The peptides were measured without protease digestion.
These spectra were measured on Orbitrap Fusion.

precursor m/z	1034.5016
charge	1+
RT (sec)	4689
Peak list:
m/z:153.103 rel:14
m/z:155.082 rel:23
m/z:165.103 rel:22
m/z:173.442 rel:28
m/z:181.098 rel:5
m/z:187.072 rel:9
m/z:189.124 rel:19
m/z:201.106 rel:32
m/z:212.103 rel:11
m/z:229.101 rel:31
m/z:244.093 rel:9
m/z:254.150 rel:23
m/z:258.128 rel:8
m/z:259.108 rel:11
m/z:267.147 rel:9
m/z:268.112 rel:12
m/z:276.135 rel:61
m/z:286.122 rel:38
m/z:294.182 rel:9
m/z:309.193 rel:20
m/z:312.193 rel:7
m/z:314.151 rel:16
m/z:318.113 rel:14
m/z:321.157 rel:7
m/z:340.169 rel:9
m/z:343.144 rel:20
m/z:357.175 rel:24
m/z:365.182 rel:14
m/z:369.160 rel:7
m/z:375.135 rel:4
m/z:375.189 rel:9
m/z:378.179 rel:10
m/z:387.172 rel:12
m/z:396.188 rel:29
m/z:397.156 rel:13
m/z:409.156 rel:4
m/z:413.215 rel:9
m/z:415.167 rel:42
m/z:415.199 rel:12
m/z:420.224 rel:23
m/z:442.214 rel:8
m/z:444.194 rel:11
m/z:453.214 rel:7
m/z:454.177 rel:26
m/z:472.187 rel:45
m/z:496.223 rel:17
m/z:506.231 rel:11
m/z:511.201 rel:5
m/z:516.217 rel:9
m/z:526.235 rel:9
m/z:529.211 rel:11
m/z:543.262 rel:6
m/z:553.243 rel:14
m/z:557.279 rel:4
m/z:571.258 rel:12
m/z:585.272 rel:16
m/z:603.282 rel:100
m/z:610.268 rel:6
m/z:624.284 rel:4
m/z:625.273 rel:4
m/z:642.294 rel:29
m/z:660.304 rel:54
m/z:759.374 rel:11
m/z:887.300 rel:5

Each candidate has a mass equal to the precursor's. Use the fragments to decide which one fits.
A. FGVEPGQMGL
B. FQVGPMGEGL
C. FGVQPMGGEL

The answer is B.

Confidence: very strong
Ion assignments: 189.124 y2 +GL, 375.189 y4 +GE, 506.231 y5 +M, 603.282 y6 +P, 759.374 y8 +VG, 276.135 b2 +FQ, 357.175 y4-H2O, 585.272 y6-H2O, 244.093 GEG internal, 254.150 VGP internal, 286.122 GPM internal, 318.113 MGE internal, 343.144 GPMG internal, 375.135 MGEG internal, 415.167 PMGE internal, 472.187 PMGEG internal